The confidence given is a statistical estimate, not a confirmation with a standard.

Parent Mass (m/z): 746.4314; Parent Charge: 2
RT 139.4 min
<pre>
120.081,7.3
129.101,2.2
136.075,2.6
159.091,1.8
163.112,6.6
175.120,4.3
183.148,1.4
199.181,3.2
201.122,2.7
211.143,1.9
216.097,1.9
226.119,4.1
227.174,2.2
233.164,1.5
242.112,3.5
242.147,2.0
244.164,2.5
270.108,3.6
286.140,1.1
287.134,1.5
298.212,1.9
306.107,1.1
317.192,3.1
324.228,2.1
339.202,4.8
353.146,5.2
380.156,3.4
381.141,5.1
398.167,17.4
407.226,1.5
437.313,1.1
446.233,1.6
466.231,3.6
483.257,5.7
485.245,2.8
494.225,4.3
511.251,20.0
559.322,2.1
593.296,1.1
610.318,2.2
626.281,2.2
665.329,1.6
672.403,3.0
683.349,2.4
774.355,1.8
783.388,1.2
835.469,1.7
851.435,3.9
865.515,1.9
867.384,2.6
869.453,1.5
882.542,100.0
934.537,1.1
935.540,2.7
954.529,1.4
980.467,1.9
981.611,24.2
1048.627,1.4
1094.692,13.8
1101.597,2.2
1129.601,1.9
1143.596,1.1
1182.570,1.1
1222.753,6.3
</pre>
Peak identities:
175.120  y1
317.192  y3
446.233  y4
559.322  y5
672.403  y6
882.542  y8
981.611  y9
1094.692  y10
1222.753  y11
270.108  b2
398.167  b3
511.251  b4
610.318  b5
865.515  y8-NH3
380.156  b3-H2O
381.141  b3-NH3
494.225  b4-NH3
593.296  b5-NH3
242.112  a2
483.257  a4
183.148  internal PI-CO
199.181  internal IL-CO
211.143  internal PI
226.119  internal PQ
227.174  internal IL
324.228  internal PIL
339.202  internal PQL
437.313  internal PILI
Possible sequences:
1) (+57.02)-DPQLVPILIEAAR	0.65

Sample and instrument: The specimen is from Homo sapiens. The sample: strain: HEK293T; material: cells; genotype: 3x-FLAG-viperin overexpression; treatment: anti-FLAG pull-down; extract: anti-FLAG immunoprecipitation. Protein digestion was performed with trypsin. Acquired on Orbitrap Fusion with HCD.